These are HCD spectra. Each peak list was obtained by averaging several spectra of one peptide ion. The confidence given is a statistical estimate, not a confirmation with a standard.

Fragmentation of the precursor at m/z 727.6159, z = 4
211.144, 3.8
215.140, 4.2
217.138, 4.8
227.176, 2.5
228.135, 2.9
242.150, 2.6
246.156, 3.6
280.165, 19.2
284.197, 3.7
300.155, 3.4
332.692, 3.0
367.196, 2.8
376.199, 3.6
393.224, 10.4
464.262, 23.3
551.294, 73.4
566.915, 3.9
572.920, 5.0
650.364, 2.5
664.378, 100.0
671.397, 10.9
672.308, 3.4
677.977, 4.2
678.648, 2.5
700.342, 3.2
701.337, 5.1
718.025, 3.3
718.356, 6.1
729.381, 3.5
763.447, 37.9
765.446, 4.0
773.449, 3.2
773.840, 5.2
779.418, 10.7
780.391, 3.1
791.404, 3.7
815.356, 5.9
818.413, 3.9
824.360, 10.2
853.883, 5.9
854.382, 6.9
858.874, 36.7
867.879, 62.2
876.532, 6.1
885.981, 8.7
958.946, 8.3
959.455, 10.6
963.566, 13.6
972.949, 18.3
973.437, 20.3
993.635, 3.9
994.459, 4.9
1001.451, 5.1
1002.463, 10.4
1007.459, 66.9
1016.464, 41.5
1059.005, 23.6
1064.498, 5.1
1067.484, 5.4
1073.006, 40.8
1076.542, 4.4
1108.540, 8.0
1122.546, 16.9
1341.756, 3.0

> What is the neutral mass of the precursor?
2906.434 Da; that is (m/z − 1.00728) times 4.

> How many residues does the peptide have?
Residue count: 25.

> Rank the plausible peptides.
TRWQEGNEEREMTSPLSLVISAFAR (near certain)

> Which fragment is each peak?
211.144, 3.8 PL internal
215.140, 4.2 none
217.138, 4.8 none
227.176, 2.5 none
228.135, 2.9 none
242.150, 2.6 none
246.156, 3.6 y2
280.165, 19.2 none
284.197, 3.7 none
300.155, 3.4 none
332.692, 3.0 y6++
367.196, 2.8 none
376.199, 3.6 y3-NH3
393.224, 10.4 y3
464.262, 23.3 y4
551.294, 73.4 y5
566.915, 3.9 none
572.920, 5.0 none
650.364, 2.5 none
664.378, 100.0 y6
671.397, 10.9 none
672.308, 3.4 none
677.977, 4.2 b17+++
678.648, 2.5 none
700.342, 3.2 none
701.337, 5.1 b5
718.025, 3.3 none
718.356, 6.1 none
729.381, 3.5 none
763.447, 37.9 y7
765.446, 4.0 none
773.449, 3.2 none
773.840, 5.2 b12++
779.418, 10.7 none
780.391, 3.1 none
791.404, 3.7 none
815.356, 5.9 b13-H2O++
818.413, 3.9 none
824.360, 10.2 b13++
853.883, 5.9 none
854.382, 6.9 none
858.874, 36.7 b14-H2O++
867.879, 62.2 b14++
876.532, 6.1 y8
885.981, 8.7 none
958.946, 8.3 none
959.455, 10.6 none
963.566, 13.6 y9
972.949, 18.3 b16++
973.437, 20.3 a8
993.635, 3.9 none
994.459, 4.9 none
1001.451, 5.1 b8
1002.463, 10.4 none
1007.459, 66.9 b17-H2O++
1016.464, 41.5 b17++
1059.005, 23.6 none
1064.498, 5.1 b18-NH3++
1067.484, 5.4 none
1073.006, 40.8 b18++
1076.542, 4.4 none
1108.540, 8.0 none
1122.546, 16.9 b19++
1341.756, 3.0 none